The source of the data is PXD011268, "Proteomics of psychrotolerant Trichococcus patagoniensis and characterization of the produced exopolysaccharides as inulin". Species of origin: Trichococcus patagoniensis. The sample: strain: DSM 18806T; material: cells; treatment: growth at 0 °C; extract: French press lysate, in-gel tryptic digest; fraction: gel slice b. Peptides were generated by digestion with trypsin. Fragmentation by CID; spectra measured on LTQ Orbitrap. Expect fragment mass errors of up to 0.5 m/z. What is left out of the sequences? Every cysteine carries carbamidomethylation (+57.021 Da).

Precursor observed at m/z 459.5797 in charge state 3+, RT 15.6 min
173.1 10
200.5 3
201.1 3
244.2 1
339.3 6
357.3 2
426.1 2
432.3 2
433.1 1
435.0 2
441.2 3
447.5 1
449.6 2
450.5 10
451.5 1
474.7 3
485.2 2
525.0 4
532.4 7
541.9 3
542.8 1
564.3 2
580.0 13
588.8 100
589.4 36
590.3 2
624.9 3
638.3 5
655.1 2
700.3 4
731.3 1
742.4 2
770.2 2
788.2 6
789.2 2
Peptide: TVLDRDIEKCK 0.99
PTMs: only the fixed ones
Formula: C57H101N17O20S
Calculated mass: 1375.7129 Da
Precursor error: +3.1 ppm
Share of listed intensity explained: 61%
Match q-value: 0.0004
From protein: Homoserine dehydrogenase (C8U37_10196, A0A2T5IR10)
Protein's organism: Trichococcus patagoniensis
Observed mass: 1375.717 Da
Residues whose order the peaks leave open: R5-D6, I7-K11
Explained peaks:
339.3: y5^2+
474.7: y7^2+
532.4: y8^2+
588.8: y9^2+
638.3: y10^2+
201.1: b2
700.3: b6
580.0: y9-18^2+
173.1: a2